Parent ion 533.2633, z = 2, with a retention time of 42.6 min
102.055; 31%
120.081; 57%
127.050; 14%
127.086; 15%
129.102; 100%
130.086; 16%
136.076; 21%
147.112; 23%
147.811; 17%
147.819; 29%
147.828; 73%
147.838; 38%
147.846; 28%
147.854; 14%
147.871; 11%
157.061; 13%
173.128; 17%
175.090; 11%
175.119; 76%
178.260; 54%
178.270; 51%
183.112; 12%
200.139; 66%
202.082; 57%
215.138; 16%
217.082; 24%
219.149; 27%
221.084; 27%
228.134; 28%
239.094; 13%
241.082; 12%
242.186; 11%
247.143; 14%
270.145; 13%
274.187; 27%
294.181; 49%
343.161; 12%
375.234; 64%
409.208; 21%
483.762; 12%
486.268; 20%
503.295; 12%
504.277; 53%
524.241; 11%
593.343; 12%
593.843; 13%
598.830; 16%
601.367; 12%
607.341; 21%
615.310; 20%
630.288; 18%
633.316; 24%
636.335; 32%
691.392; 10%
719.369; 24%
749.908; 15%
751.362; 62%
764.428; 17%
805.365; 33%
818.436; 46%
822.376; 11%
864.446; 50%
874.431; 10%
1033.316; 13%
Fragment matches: 129.102: y1-H2O, 751.362: y6, 202.082: b2, 120.081: imm. F, 504.277: y4-H2O, 864.446: y7, 294.181: y2, 636.335: y5, 147.112: y1, 409.208: y3, 130.086: y1-NH3, 343.161: int(NLD)
Top hit: SNLDNIDFK 99%
PTMs: none; Theoretical neutral mass: 1064.5138 Da; Matched intensity: 30%; Cleavages seen: 6 of 8; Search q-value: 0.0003; Observed mass: 1064.512 Da

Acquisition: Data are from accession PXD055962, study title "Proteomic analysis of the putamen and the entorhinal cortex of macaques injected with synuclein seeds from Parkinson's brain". Conditions of this sample: organism: Papio (baboon). Digested with trypsin. Spectra were recorded on Orbitrap Fusion Lumos using HCD fragmentation.